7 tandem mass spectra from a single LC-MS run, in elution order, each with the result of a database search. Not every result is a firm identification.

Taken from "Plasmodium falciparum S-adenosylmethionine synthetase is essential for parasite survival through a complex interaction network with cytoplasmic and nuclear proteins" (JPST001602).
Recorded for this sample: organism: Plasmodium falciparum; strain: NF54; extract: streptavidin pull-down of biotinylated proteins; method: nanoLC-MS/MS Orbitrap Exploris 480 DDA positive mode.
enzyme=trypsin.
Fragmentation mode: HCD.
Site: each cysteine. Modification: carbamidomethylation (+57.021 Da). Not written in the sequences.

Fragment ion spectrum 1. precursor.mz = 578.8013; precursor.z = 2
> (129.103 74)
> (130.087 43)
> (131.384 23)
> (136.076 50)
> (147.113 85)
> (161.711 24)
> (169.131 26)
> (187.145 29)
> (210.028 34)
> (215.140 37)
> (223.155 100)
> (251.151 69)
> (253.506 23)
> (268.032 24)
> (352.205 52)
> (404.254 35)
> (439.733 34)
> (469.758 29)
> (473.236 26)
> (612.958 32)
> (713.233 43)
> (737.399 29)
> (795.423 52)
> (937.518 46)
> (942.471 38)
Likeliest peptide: LTM[+15.9949]YLDIGSK, probability 0.90
Mods: oxidation on M3 | Mass error: +3.0 ppm | Intensity explained: 42% | Backbone bonds with an ion: 4 of 9 | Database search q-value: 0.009 | Neutral mass: 1155.588 Da
Interpreted peaks:
129.103  y1-H2O
130.087  y1-NH3
136.076  imm(Y)
147.113  y1
187.145  a2
215.140  b2
404.254  y4
795.423  y7
942.471  y8

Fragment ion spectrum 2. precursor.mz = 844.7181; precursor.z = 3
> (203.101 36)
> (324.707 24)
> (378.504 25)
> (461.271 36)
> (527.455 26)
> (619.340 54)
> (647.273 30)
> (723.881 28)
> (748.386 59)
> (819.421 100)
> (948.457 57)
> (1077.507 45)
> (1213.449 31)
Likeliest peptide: TTDNTYKEMEELEEAEGTSNLK, probability 0.90
Mods: none | Mass error: +4.1 ppm | Intensity explained: 70% | Backbone bonds with an ion: 7 of 21 | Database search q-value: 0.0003 | Neutral mass: 2531.132 Da
Interpreted peaks:
203.101  b2
461.271  y4
619.340  y6
748.386  y7
819.421  y8
948.457  y9
1077.507  y10

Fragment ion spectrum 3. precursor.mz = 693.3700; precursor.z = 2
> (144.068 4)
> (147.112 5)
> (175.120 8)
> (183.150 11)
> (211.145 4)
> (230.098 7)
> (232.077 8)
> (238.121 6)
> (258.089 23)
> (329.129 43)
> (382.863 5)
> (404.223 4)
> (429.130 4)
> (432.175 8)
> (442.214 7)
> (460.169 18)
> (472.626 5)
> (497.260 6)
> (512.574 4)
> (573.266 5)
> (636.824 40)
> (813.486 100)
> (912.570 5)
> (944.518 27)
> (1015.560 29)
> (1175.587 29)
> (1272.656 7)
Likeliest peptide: IPCAMPETVVIR, probability 0.99
Mods: only the fixed ones | Mass error: +3.4 ppm | Intensity explained: 85% | Backbone bonds with an ion: 6 of 11 | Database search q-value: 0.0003 | Neutral mass: 1384.725 Da
Interpreted peaks:
175.120  y1
183.150  a2
211.145  b2
230.098  internal-PC-CO
232.077  internal-CA
258.089  internal-PC
329.129  internal-PCA
442.214  b4
460.169  internal-PCAM
636.824  y11++
813.486  y7
944.518  y8
1015.560  y9
1175.587  y10
1272.656  y11

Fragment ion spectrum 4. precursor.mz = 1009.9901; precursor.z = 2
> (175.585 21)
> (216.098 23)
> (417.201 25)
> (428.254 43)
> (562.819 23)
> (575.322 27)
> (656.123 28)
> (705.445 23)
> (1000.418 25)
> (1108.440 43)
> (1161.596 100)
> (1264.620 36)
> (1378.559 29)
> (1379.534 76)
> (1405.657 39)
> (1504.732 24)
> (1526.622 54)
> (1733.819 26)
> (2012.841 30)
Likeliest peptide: DALSQVEDPYEAINEAVR, probability 0.60
Neutral mass: 2017.966 Da
Interpreted peaks:
1161.596  y10
1405.657  y12
1504.732  y13

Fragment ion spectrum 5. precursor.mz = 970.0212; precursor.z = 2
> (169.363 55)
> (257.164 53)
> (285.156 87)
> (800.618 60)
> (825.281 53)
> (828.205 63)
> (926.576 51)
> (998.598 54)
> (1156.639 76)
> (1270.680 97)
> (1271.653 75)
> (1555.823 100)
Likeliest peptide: VAGGVGDLNSASYYILLAR, probability 0.60
Neutral mass: 1938.028 Da
Interpreted peaks:
285.156  b4
1156.639  y10
1270.680  y11
1555.823  y14

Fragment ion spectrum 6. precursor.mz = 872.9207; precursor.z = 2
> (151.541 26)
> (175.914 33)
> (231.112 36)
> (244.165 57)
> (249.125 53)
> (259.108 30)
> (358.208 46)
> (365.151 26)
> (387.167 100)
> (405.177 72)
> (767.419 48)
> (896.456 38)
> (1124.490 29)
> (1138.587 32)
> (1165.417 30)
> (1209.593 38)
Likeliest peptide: EFQMAEIEYFVNPK, probability 0.99
Mods: none | Mass error: +5.2 ppm | Intensity explained: 74% | Backbone bonds with an ion: 7 of 13 | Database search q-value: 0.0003 | Neutral mass: 1743.827 Da
Interpreted peaks:
244.165  y2
249.125  a2
259.108  b2-H2O
358.208  y3
387.167  b3-H2O
405.177  b3
767.419  y6
896.456  y7
1138.587  y9
1209.593  y10

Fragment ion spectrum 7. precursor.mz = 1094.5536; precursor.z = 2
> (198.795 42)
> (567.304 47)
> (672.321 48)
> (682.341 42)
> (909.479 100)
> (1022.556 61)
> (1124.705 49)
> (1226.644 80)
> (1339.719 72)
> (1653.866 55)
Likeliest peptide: YNEQSQVIGFLGGIDGLYSK, probability 0.90
Mods: none | Mass error: +3.6 ppm | Intensity explained: 77% | Backbone bonds with an ion: 7 of 19 | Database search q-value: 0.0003 | Neutral mass: 2187.093 Da
Interpreted peaks:
567.304  y5
682.341  y6
909.479  y9
1022.556  y10
1226.644  y12
1339.719  y13
1653.866  y16